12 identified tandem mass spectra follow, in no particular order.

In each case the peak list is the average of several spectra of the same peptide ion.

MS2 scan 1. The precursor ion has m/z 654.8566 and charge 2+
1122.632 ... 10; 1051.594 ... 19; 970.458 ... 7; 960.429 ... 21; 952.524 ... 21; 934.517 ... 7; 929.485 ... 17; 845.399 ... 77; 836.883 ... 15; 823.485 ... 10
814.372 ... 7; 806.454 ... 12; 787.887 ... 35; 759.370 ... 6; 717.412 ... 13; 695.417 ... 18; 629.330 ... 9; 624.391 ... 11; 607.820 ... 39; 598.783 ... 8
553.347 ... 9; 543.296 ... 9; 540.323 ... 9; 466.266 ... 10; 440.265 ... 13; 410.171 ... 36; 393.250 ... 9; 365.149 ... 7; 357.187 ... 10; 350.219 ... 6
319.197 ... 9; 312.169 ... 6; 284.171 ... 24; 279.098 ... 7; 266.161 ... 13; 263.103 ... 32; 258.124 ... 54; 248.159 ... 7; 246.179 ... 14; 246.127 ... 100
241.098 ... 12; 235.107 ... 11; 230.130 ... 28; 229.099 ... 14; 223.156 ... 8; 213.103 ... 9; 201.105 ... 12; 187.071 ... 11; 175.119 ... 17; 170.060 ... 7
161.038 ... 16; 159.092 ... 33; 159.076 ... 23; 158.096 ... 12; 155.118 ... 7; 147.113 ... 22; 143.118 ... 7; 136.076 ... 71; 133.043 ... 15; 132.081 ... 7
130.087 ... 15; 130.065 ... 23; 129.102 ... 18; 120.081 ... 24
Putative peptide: WAVEQAALGVHK
Confidence in the match: 0.99
Could also be: nothing close
Calculated mass: 1307.6986 Da
Explained intensity: 30%
Protein match: Putative pseudouridine transporter (psuT, P33024)
Annotation: 258.124 (b(2)); 159.092 (imm. W); 230.130 (a(2)); 284.171 (y(2)); 147.113 (y(1)); 952.524 (y(9)); 1051.594 (y(10)); 695.417 (y(7)); 129.102 (y(1)-H2O); 130.087 (y(1)-NH3); 440.265 (y(4)); 266.161 (y(2)-H2O); 806.454 (y(8)-NH3); 624.391 (y(6)); 357.187 (b(3)); 1122.632 (y(11)); 823.485 (y(8)); 553.347 (y(5)); 934.517 (y(9)-H2O)

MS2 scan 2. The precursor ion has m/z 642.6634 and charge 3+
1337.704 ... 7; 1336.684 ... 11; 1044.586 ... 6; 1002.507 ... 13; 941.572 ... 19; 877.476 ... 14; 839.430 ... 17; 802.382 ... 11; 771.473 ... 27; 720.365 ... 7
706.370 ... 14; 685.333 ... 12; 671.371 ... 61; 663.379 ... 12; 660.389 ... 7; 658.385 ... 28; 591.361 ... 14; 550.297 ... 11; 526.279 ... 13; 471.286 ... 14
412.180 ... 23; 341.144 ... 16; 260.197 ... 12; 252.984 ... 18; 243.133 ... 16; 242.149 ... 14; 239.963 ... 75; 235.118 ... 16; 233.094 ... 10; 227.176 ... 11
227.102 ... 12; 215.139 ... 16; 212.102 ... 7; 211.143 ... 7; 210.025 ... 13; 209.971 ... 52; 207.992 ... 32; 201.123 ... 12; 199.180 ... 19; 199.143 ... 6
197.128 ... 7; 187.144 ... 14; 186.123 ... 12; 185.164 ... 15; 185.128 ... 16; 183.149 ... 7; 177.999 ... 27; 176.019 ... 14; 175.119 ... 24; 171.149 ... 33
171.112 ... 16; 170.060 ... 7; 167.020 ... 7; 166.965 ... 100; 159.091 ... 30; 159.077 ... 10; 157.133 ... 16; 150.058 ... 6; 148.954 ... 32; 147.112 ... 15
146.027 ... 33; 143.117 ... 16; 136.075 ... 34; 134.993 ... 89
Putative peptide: VVGDQWVDGWLPENALK
Confidence in the match: 0.90
Could also be: nothing close
Calculated mass: 1924.9683 Da
Explained intensity: 13%
Protein match: D-xylose-binding periplasmic protein (xylF, P37387)
Annotation: 671.371 (y(6)); 171.149 (a(2)); 159.091 (imm. W); 147.112 (y(1)); 260.197 (y(2)); 685.333 (b(6)); 199.143 (b(2))

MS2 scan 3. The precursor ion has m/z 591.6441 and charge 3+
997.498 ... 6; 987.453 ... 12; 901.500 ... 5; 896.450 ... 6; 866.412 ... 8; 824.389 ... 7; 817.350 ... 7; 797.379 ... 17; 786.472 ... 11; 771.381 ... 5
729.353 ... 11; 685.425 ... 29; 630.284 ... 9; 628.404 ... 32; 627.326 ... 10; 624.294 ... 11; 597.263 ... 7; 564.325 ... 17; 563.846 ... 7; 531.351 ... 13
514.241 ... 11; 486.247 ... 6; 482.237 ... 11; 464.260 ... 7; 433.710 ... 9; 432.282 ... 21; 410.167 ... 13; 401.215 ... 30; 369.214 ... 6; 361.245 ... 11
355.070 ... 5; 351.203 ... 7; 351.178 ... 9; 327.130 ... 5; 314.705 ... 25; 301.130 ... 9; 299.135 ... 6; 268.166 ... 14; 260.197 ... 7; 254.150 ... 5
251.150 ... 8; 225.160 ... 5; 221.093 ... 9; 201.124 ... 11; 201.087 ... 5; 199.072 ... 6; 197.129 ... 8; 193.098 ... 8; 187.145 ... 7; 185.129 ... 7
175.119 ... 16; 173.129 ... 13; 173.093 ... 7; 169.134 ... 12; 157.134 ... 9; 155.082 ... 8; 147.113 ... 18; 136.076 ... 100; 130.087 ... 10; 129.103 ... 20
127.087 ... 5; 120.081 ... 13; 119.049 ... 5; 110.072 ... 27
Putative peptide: YGGVHLSGTDTGPVATIK
Confidence in the match: 0.99
Could also be: nothing close
Calculated mass: 1771.9105 Da
Explained intensity: 63%
Annotation: 136.076 (imm. Y); 628.404 (y(6)); 685.425 (y(7)); 110.072 (imm. H); 314.705 (y(6)^2); 432.282 (y(4)); 129.103 (y(1)-H2O); 147.113 (y(1)); 268.166 (internal PVA); 531.351 (y(5)); 173.129 (internal LS-CO); 987.453 (b(10)); 169.134 (internal PV-CO); 514.241 (b(5)); 361.245 (y(3)); 786.472 (y(8)); 201.124 (internal LS); 130.087 (y(1)-NH3); 627.326 (b(6)); 221.093 (b(2)); 351.178 (internal GGVH); 155.082 (internal GP); 251.150 (internal HL); 197.129 (internal PV); 193.098 (a(2)); 260.197 (y(2)); 173.093 (internal AT); 369.214 (internal PVAT); 486.247 (a(5)); 771.381 (b(8)); 127.087 (internal GP-CO); 901.500 (y(9)); 254.150 (internal GPV)

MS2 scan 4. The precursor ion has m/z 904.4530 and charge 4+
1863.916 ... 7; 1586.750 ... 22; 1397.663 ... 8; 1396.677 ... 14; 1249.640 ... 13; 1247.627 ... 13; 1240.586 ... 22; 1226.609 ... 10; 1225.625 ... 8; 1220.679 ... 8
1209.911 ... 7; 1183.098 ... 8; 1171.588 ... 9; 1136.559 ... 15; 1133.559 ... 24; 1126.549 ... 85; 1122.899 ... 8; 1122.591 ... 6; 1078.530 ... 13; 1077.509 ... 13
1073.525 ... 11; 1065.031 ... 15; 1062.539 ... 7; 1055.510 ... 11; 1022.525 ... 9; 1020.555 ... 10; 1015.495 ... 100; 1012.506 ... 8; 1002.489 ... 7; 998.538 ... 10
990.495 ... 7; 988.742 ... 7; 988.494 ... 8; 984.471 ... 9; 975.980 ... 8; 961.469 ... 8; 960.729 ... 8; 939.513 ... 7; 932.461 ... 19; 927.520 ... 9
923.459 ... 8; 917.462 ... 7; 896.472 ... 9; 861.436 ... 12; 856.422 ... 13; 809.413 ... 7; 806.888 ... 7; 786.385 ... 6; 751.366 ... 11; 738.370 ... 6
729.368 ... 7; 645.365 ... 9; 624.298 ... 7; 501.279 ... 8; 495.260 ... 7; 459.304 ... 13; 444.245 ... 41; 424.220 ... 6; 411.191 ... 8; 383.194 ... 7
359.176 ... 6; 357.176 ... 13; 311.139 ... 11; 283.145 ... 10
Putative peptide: YFLALEEGVN(deam)LLPGFSPELQGVYSETDADGVKR
Confidence in the match: 0.99
Could also be: nothing close
Calculated mass: 3613.7828 Da
Explained intensity: 36%
Protein match: Constitutive ornithine decarboxylase (speC, P21169)
Annotation: 1126.549 (y(21)^2); 1240.586 (y(11)); 932.461 (y(17)^2); 1396.677 (y(13)); 1077.509 (y(10)); 1078.530 (y(10) isotope); 459.304 (y(4)); 861.436 (y(8)); 751.366 (y(21)^3); 311.139 (b(2)); 283.145 (a(2)); 645.365 (y(6)); 1022.525 (b(9)); 923.459 (b(8)); 1397.663 (y(13) isotope); 975.980 (y(18)^2); 1183.098 (y(22)^2); 495.260 (b(4)); 990.495 (y(9)); 1863.916 (y(17)); 424.220 (b(3))

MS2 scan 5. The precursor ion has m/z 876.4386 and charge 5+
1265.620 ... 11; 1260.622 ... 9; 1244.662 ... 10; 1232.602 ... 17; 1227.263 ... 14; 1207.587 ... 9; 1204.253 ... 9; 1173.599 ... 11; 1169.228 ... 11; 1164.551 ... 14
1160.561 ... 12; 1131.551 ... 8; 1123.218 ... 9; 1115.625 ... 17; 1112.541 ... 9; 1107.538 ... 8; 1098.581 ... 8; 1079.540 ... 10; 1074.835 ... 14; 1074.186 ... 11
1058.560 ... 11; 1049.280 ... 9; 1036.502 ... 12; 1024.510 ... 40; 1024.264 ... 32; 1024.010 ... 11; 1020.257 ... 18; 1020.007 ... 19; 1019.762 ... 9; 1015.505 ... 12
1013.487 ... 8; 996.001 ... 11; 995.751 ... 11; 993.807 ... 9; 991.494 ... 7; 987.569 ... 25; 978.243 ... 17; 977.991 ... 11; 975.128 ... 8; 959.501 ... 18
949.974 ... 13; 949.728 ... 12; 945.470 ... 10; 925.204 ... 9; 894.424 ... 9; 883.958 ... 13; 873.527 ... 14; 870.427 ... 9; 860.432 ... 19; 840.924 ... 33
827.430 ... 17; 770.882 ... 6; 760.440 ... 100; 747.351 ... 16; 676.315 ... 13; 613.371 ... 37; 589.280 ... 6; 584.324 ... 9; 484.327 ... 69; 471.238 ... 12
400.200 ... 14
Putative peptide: WVNALVSELNDKEQHGSQWKFDVHTNAEQNLFEPIVR
Confidence in the match: 0.90
Could also be: nothing close
Calculated mass: 4377.1567 Da
Explained intensity: 38%
Protein match: DNA gyrase subunit B (gyrB, P0AES6)
Annotation: 760.440 (y(6)); 484.327 (y(4)); 613.371 (y(5)); 987.569 (y(8)); 1232.602 (y(31)^3); 1115.625 (y(9)); 873.527 (y(7)); 400.200 (b(3)); 883.958 (y(15)^2); 471.238 (b(4)); 1265.620 (y(32)^3); 1169.228 (b(30)^3); 1244.662 (y(10)); 945.470 (b(17)-H2O^2); 584.324 (b(5))

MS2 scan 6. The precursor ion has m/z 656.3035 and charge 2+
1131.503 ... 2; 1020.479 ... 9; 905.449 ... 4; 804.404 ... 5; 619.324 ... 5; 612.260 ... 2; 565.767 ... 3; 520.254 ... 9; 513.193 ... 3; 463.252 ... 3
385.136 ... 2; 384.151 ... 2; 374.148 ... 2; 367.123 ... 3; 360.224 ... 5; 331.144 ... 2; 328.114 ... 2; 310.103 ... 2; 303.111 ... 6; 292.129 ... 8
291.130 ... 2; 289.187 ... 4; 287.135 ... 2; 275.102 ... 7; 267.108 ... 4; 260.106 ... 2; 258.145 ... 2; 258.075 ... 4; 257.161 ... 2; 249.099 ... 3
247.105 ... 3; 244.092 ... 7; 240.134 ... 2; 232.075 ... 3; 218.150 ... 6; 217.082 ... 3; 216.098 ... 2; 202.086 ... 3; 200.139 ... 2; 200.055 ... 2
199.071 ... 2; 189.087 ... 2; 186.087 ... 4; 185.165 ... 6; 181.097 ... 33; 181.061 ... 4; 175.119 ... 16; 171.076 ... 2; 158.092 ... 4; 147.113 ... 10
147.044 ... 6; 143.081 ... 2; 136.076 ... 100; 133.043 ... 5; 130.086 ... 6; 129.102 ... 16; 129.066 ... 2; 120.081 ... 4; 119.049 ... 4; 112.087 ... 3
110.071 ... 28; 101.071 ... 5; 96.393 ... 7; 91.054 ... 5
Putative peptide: YQN(deam)TGQVC(cam)AAAK
Confidence in the match: 0.99
Could also be: nothing close
Calculated mass: 1310.5925 Da
Explained intensity: 60%
Protein match: Succinate semialdehyde dehydrogenase [NAD(P)+] Sad (sad, P76149)
Annotation: 136.076 (imm. Y); 129.102 (y(1)-H2O); 147.113 (y(1)); 520.254 (y(5)); 1020.479 (y(10)); 292.129 (b(2)); 244.092 (internal QN(deam)); 275.102 (b(2)-NH3); 303.111 (internal C(cam)AA); 130.086 (y(1)-NH3); 218.150 (y(2)); 101.071 (imm. Q); 360.224 (y(4)); 133.043 (imm. C(cam)); 619.324 (y(6)); 804.404 (y(8)); 289.187 (y(3)); 158.092 (internal GQ-CO); 905.449 (y(9)); 186.087 (internal GQ); 232.075 (internal C(cam)A); 565.767 (y(11)-H2O^2); 217.082 (internal N(deam)T); 260.106 (internal VC(cam)); 331.144 (internal VC(cam)A); 287.135 (internal TGQ); 199.071 (internal N(deam)T-H2O); 374.148 (internal C(cam)AAA); 200.139 (y(2)-H2O); 143.081 (internal AA); 216.098 (internal QN(deam)-CO); 1131.503 (y(11)-NH3); 189.087 (internal N(deam)T-CO)

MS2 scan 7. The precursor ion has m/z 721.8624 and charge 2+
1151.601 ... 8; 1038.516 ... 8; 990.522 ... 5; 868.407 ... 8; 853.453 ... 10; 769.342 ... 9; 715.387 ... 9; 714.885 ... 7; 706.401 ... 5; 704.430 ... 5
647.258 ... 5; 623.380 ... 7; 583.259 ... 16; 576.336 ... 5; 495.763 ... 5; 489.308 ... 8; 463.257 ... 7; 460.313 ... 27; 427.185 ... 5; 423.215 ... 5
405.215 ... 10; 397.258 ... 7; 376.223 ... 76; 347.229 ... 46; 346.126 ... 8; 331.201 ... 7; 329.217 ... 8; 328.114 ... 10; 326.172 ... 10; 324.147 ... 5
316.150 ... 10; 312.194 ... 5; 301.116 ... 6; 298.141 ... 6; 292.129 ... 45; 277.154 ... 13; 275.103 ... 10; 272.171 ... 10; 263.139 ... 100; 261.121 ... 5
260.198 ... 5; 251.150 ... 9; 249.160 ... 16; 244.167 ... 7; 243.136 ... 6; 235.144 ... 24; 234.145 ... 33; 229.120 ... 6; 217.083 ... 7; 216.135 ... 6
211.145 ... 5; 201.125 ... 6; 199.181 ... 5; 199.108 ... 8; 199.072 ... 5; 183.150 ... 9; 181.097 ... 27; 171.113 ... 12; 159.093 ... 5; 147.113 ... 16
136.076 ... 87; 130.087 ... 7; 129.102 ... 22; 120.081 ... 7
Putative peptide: YQLAVVWHGQQN
Confidence in the match: 0.99
Could also be: nothing close
Calculated mass: 1441.7102 Da
Explained intensity: 24%
Protein match: 1,4-alpha-glucan branching enzyme GlgB (glgB, P07762)
Annotation: 136.076 (imm. Y); 292.129 (b(2)); 583.259 (y(5)); 275.103 (b(2)-NH3); 405.215 (b(3)); 769.342 (y(6)); 1151.601 (y(10)); 1038.516 (y(9)); 868.407 (y(7)); 423.215 (internal VWH); 261.121 (y(2)); 159.093 (imm. W)

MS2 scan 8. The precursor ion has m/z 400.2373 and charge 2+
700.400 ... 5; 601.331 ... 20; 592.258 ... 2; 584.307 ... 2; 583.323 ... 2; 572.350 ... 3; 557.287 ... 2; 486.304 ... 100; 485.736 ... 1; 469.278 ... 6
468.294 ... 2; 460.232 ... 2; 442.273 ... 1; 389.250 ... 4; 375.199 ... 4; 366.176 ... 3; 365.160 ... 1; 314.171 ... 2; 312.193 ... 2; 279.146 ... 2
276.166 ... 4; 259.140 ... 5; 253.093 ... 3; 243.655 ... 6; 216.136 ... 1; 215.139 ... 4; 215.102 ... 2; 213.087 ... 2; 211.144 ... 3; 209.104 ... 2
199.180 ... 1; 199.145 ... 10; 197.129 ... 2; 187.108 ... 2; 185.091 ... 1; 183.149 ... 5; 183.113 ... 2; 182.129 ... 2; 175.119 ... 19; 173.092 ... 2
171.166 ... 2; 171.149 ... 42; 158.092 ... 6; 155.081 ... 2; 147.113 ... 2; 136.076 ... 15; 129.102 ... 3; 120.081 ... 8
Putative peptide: VVDPITR
Confidence in the match: 0.99
Could also be: nothing close
Calculated mass: 798.4600 Da
Explained intensity: 79%
Protein match: Hydrogenase-1 large chain (hyaB, P0ACD8)
Annotation: 486.304 (y(4)); 171.149 (a(2)); 601.331 (y(5)); 175.119 (y(1)); 199.145 (b(2)); 243.655 (y(4)^2); 158.092 (y(1)-NH3); 469.278 (y(4)-NH3); 700.400 (y(6)); 183.149 (internal PI-CO); 259.140 (y(2)-NH3); 389.250 (y(3)); 276.166 (y(2)); 215.139 (internal IT); 211.144 (internal PI); 314.171 (b(3)); 187.108 (internal VD-CO); 197.129 (internal IT-H2O); 468.294 (y(4)-H2O); 584.307 (y(5)-NH3); 213.087 (internal DP); 312.193 (internal PIT); 583.323 (y(5)-H2O); 215.102 (internal VD); 185.091 (internal DP-CO)

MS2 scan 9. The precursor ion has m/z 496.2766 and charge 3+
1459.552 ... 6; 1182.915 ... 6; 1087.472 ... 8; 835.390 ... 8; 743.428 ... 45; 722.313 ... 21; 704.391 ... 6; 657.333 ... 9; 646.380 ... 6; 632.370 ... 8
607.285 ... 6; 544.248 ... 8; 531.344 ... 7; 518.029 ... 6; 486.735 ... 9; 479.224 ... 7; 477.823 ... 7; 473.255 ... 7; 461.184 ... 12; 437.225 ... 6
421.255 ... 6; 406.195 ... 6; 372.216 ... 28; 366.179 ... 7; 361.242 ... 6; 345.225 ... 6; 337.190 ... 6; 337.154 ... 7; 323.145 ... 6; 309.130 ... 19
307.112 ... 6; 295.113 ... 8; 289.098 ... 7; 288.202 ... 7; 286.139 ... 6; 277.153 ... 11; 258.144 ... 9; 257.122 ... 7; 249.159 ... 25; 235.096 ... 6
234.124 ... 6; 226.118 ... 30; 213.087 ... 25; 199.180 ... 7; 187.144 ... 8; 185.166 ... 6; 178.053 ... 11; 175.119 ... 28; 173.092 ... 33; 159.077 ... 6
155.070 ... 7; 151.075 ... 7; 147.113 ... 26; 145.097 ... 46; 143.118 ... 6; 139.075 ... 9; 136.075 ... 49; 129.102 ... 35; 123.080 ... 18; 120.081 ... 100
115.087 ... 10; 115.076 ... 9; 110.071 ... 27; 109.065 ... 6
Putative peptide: YIEPQLPDVATLK
Confidence in the match: 0.99
Could also be: nothing close
Calculated mass: 1485.8079 Da
Explained intensity: 28%
Protein match: Penicillin-binding protein 1A (mrcA, P02918)
Annotation: 136.075 (imm. Y); 743.428 (y(7)); 129.102 (y(1)-H2O); 372.216 (y(7)^2); 147.113 (y(1)); 249.159 (a(2)); 277.153 (b(2)); 531.344 (y(5)); 646.380 (y(6)); 286.139 (internal DVA); 406.195 (b(3)); 361.242 (y(3))

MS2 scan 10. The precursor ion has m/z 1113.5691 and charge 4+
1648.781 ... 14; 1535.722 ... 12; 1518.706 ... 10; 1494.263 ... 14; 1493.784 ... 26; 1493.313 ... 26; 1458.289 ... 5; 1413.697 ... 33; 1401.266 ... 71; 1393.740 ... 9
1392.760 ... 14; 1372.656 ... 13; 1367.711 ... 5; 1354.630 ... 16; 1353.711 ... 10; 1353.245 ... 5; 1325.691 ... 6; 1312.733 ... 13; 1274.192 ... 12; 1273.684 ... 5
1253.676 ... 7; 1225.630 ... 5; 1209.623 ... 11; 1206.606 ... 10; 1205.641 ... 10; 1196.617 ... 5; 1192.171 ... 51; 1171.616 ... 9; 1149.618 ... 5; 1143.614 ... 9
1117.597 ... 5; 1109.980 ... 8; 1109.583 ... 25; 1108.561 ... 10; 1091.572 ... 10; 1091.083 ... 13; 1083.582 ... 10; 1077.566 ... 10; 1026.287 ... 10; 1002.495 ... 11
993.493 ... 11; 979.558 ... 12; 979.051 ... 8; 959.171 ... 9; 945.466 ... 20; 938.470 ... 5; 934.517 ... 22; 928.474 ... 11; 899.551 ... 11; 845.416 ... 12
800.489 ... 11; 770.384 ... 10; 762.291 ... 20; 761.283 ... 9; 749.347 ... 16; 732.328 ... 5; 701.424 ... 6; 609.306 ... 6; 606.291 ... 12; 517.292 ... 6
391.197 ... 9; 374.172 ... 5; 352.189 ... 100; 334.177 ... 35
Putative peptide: YGLETANPVGPDGTYLPGTYPTLDGVN(deam)VFKAN(deam)DIVVALLQEK
Confidence in the match: 0.85
Could also be: nothing close
Calculated mass: 4450.2472 Da
Explained intensity: 22%
Protein match: Isoleucine--tRNA ligase (ileS, P00956)
Annotation: 334.177 (b(3)); 945.466 (b(9)); 1354.630 (b(14)-H2O); 749.347 (b(7)); 1648.781 (b(16)); 1372.656 (b(14)); 1535.722 (b(15)); 899.551 (y(8)); 1002.495 (b(10)); 800.489 (y(7)); 1353.711 (y(25)^2); 1518.706 (b(15)-NH3); 1393.740 (y(26)-NH3^2); 517.292 (y(4)); 701.424 (y(6)); 732.328 (b(7)-NH3)

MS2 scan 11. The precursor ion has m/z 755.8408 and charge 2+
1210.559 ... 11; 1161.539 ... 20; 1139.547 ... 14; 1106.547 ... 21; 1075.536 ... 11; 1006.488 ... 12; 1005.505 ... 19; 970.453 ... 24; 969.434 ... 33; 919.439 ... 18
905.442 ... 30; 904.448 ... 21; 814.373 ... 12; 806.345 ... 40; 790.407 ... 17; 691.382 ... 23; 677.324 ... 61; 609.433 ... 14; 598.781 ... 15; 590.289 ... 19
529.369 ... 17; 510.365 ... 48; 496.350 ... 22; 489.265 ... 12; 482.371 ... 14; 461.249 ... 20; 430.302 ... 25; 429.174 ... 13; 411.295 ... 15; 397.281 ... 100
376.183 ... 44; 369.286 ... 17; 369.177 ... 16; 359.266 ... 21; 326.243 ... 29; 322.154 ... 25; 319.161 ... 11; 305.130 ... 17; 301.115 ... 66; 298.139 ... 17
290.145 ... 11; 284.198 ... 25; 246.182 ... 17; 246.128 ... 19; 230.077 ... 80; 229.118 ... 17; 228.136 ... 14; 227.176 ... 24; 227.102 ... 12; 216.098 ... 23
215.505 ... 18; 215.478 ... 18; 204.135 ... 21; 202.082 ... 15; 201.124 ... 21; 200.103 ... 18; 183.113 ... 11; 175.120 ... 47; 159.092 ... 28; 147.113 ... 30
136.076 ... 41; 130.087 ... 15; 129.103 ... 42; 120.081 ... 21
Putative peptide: WYNQLGMNDVDR
Confidence in the match: 0.90
Could also be: nothing close
Calculated mass: 1509.6671 Da
Explained intensity: 15%
Protein match: Phosphoenolpyruvate synthase (ppsA, P23538)
Annotation: 175.120 (y(1)); 136.076 (imm. Y); 806.345 (y(7)); 159.092 (imm. W); 322.154 (a(2)); 1161.539 (y(10)); 919.439 (y(8)); 290.145 (y(2))

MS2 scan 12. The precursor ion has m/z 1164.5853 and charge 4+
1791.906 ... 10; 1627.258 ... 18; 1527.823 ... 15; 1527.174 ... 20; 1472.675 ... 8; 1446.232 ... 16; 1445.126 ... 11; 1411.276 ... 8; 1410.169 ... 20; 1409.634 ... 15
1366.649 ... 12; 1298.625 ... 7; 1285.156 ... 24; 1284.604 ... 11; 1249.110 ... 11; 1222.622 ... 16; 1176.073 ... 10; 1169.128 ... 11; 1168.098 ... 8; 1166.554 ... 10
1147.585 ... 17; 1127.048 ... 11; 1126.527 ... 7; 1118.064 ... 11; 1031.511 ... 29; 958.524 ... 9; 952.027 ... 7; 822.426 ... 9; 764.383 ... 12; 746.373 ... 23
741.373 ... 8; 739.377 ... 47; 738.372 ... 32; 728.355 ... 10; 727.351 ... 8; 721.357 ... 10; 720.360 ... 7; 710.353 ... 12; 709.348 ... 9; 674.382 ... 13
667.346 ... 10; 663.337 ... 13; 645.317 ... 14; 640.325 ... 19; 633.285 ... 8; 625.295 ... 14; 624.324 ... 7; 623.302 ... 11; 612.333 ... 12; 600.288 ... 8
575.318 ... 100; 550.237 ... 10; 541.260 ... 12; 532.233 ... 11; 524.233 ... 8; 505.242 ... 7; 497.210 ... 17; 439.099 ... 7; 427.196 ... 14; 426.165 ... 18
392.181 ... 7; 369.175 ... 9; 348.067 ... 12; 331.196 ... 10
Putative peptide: YDLGTLTPTLDNVSIYASYAYVNAEIREKGDTYGNLVPFSPK
Confidence in the match: 0.90
Could also be: nothing close
Calculated mass: 4654.3119 Da
Explained intensity: 35%
Protein match: Fe(3+) dicitrate transport protein FecA (fecA, P13036)
Annotation: 575.318 (y(5)); 746.373 (b(7)-H2O); 640.325 (internal PTLDNV); 1222.622 (y(11)); 645.317 (b(6)-H2O); 663.337 (b(6)); 674.382 (y(6)); 541.260 (internal PTLDN); 764.383 (b(7)); 1284.604 (y(23)^2); 532.233 (b(5)-H2O); 1118.064 (y(20)^2); 1249.110 (y(22)^2); 550.237 (b(5)); 331.196 (y(3)); 958.524 (y(9)); 1472.675 (b(14)-H2O); 952.027 (y(17)-H2O^2); 392.181 (b(3))

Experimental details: This one is from Escherichia coli. MS/MS fragmentation: HCD.